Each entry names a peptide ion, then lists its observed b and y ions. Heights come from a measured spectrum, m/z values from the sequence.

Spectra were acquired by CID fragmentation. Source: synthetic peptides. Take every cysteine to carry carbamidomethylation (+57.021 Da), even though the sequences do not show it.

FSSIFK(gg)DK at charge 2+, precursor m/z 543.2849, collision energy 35
<peaks>
235.108		200 [b2]
262.140		90 [y2]
322.140		40 [b3]
326.177		10 [y4++]
382.719		10 [y5++]
412.719		10 [b6++]
426.235		160 [y6++]
435.224		50 [b4]
470.232		100 [b7++]
504.278		300 [y3]
582.292		30 [b5]
651.346		1000 [y4]
764.430		220 [y5]
824.430		100 [b6]
851.462		720 [y6]
938.494		120 [y7]
939.457		120 [b7]
</peaks>

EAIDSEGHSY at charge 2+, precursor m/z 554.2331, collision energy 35
<peaks>
182.081		50 [y1]
201.087		100 [b2]
269.113		110 [y2]
296.622		280 [y5++]
314.171		70 [b3]
397.651		30 [y7++]
406.172		90 [y3]
429.198		40 [b4]
454.193		460 [y8++]
463.194		770 [y4]
489.712		10 [y9++]
516.230		20 [b5]
592.236		450 [y5]
645.273		30 [b6]
679.268		730 [y6]
794.295		1000 [y7]
839.353		20 [b8]
907.379		210 [y8]
926.385		30 [b9]
</peaks>

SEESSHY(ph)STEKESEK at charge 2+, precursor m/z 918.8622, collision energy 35
<peaks>
276.155		80 [y2]
363.187		60 [y3]
492.230		60 [y4]
620.325		320 [y5]
657.247		220 [b6]
659.272		170 [y10++]
702.788		310 [y11++]
737.772		60 [b12++]
746.304		520 [y12++]
749.368		40 [y6]
810.825		80 [y13++]
845.809		500 [b14++]
850.415		310 [y7]
900.277		1000 [b7]
937.447		150 [y8]
987.309		70 [b8]
1180.477		500 [y9]
1217.399		520 [b10]
1317.536		110 [y10]
1345.494		60 [b11]
1404.568		70 [y11]
1474.537		50 [b12]
</peaks>

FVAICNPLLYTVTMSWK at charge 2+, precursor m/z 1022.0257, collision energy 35
<peaks>
318.181		60 [b3]
333.192		30 [y2]
420.224		130 [y3]
431.265		60 [b4]
551.265		90 [y4]
591.296		60 [b5]
652.312		330 [y5]
669.860		20 [y11++]
705.339		80 [b6]
751.381		150 [y6]
802.392		30 [b7]
806.897		40 [y13++]
852.428		480 [y7]
863.439		150 [y14++]
898.957		210 [y15++]
915.476		110 [b8]
1015.492		270 [y8]
1028.560		30 [b9]
1128.576		260 [y9]
1191.623		120 [b10]
1241.660		70 [y10]
1292.671		60 [b11]
1338.713		1000 [y11]
1391.739		50 [b12]
1452.755		460 [y12]
1492.787		50 [b13]
1612.786		480 [y13]
1623.827		30 [b14]
1710.859		10 [b15]
1725.870		70 [y14]
1796.907		50 [y15]
1896.939		10 [b16]
</peaks>

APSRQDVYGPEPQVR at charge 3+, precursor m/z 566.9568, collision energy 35
<peaks>
175.119		20 [y1]
250.153		60 [y4++]
256.129		10 [b3]
274.187		20 [y2]
328.162		70 [b6++]
363.201		870 [y6++]
377.696		300 [b7++]
391.711		850 [y7++]
402.246		20 [y3]
412.230		20 [b4]
459.227		360 [b8++]
473.243		480 [y8++]
487.738		570 [b9++]
499.299		1000 [y4]
522.777		40 [y9++]
536.265		60 [b10++]
540.289		20 [b5]
600.786		280 [b11++]
628.341		100 [y5]
655.316		70 [b6]
713.341		30 [b13++]
725.394		950 [y6]
754.384		510 [b7]
762.876		80 [b14++]
765.887		60 [y13++]
782.416		690 [y7]
814.413		20 [y14++]
917.448		480 [b8]
945.479		250 [y8]
974.469		420 [b9]
1200.564		20 [b11]
</peaks>

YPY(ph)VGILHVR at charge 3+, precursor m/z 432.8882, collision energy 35
<peaks>
137.597		12 [y2++]
175.119		83 [y1]
206.127		107 [y3++]
261.123		71 [b2]
262.669		214 [y4++]
274.187		143 [y2]
319.211		83 [y5++]
347.722		131 [y6++]
397.256		119 [y7++]
411.246		548 [y3]
504.153		36 [b3]
512.239		83 [b8++]
518.771		500 [y8++]
524.330		262 [y4]
561.773		24 [b9++]
567.297		1000 [y9++]
603.221		60 [b4]
637.414		48 [y5]
660.243		119 [b5]
694.436		48 [y6]
773.327		214 [b6]
793.504		12 [y7]
886.411		36 [b7]
</peaks>

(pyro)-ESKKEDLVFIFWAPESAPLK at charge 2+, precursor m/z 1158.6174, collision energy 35
<peaks>
327.166		10 [b3]
357.250		110 [y3]
455.261		130 [b4]
515.319		90 [y5]
584.304		90 [b5]
629.845		20 [y11++]
644.361		90 [y6]
659.856		10 [b11++]
699.331		140 [b6]
703.379		20 [y12++]
741.414		640 [y7]
752.914		30 [y13++]
788.414		40 [b13++]
812.451		730 [y8]
901.462		110 [b15++]
911.483		670 [b8]
931.490		60 [y16++]
944.978		50 [b16++]
980.496		110 [b17++]
995.538		210 [y17++]
998.531		590 [y9]
1029.023		80 [b18++]
1058.552		510 [b9]
1059.585		190 [y18++]
1085.565		240 [b19++]
1103.101		640 [y19++]
1145.599		940 [y10]
1171.636		260 [b10]
1258.683		460 [y11]
1318.704		430 [b11]
1405.751		1000 [y12]
1504.820		680 [y13]
1575.821		550 [b13]
1617.904		250 [y14]
1732.931		150 [y15]
1801.916		70 [b15]
1861.974		100 [y16]
1888.948		30 [b16]
1959.985		150 [b17]
</peaks>

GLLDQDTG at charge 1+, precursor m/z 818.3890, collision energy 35
<peaks>
284.197		40 [b3]
399.224		90 [b4]
420.173		100 [y4]
527.282		290 [b5]
535.199		190 [y5]
642.309		670 [b6]
648.284		280 [y6]
743.357		1000 [b7]
</peaks>

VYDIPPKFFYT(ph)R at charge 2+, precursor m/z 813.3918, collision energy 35
<peaks>
263.139		50 [b2]
356.133		40 [y2]
378.166		570 [b3]
471.218		80 [y6++]
480.763		20 [b8++]
491.250		190 [b4]
519.196		790 [y3]
519.744		280 [y7++]
554.297		80 [b9++]
568.270		480 [y8++]
588.303		60 [b5]
624.812		1000 [y9++]
666.265		130 [y4]
682.326		190 [y10++]
685.356		190 [b6]
726.336		150 [b11++]
763.858		370 [y11++]
941.428		140 [y6]
960.519		40 [b8]
1038.481		360 [y7]
1107.587		50 [b9]
1135.534		670 [y8]
1248.618		40 [y9]
1270.651		50 [b10]
1363.645		20 [y10]
1451.665		30 [b11]
</peaks>

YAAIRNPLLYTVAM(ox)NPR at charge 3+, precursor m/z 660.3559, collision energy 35
<peaks>
272.172		40 [y2]
386.215		70 [y3]
393.716		20 [b7++]
402.705		30 [y7++]
450.259		50 [b8++]
484.237		100 [y8++]
506.801		120 [b9++]
533.250		170 [y4]
540.779		20 [y9++]
575.330		20 [b5]
588.332		170 [b10++]
604.287		1000 [y5]
638.856		360 [b11++]
645.847		40 [y11++]
688.390		330 [b12++]
689.373		80 [b6]
703.356		170 [y6]
723.909		140 [b13++]
786.426		20 [b7]
797.427		130 [b14++]
804.403		110 [y7]
837.461		10 [y14++]
854.448		110 [b15++]
872.980		20 [y15++]
899.510		60 [b8]
967.467		80 [y8]
1012.594		100 [b9]
1080.551		30 [y9]
1175.657		30 [b10]
</peaks>

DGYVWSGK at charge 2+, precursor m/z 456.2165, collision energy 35
<peaks>
147.113		20 [y1]
173.056		60 [b2]
204.134		40 [y2]
288.661		20 [y5++]
291.166		240 [y3]
336.119		490 [b3]
370.192		130 [y6++]
398.703		30 [y7++]
435.187		350 [b4]
477.246		800 [y4]
576.314		1000 [y5]
621.267		60 [b5]
708.299		30 [b6]
739.377		160 [y6]
765.320		20 [b7]
796.399		10 [y7]
</peaks>

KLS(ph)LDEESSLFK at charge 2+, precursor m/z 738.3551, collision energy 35
<peaks>
242.186		280 [b2]
294.181		240 [y2]
407.265		120 [y3]
409.185		50 [b3]
420.211		10 [y7++]
448.194		40 [b7++]
477.724		30 [y8++]
491.710		20 [b8++]
494.297		160 [y4]
522.269		40 [b4]
534.266		10 [y9++]
535.226		50 [b9++]
581.329		350 [y5]
591.768		20 [b10++]
617.766		50 [y10++]
637.296		270 [b5]
665.302		50 [b11++]
674.308		200 [y11++]
710.372		1000 [y6]
766.338		60 [b6]
839.415		520 [y7]
895.381		70 [b7]
954.441		500 [y8]
982.413		50 [b8]
1067.526		630 [y9]
1069.445		50 [b9]
1182.529		110 [b10]
1234.524		230 [y10]
1329.597		170 [b11]
1347.608		120 [y11]
</peaks>

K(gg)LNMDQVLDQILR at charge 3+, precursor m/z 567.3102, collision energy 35
<peaks>
175.119		100 [y1]
265.176		10 [y4++]
288.203		280 [y2]
322.690		40 [y5++]
356.229		70 [b2]
358.673		50 [b5++]
379.232		360 [y6++]
401.287		200 [y3]
422.703		210 [b6++]
428.766		100 [y7++]
470.272		60 [b3]
472.237		790 [b7++]
492.795		50 [y8++]
528.779		560 [b8++]
529.346		600 [y4]
550.309		40 [y9++]
586.292		90 [b9++]
601.313		50 [b4]
615.829		10 [y10++]
644.373		1000 [y5]
650.322		130 [b10++]
672.851		30 [y11++]
706.864		290 [b11++]
716.340		70 [b5]
757.457		970 [y6]
763.406		300 [b12++]
844.398		240 [b6]
856.525		130 [y7]
943.467		270 [b7]
1056.551		30 [b8]
</peaks>

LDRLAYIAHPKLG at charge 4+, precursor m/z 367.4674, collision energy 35
<peaks>
207.639		20 [y4++]
249.655		10 [b4++]
276.169		20 [y5++]
285.174		20 [b5++]
300.176		30 [y8+++]
311.687		20 [y6++]
323.855		10 [y9+++]
351.866		40 [b9+++]
385.219		10 [b3]
413.584		80 [y11+++]
414.271		100 [y4]
449.761		110 [y8++]
451.926		1000 [y12+++]
485.279		40 [y9++]
551.330		10 [y5]
569.341		20 [b5]
622.367		10 [y6]
</peaks>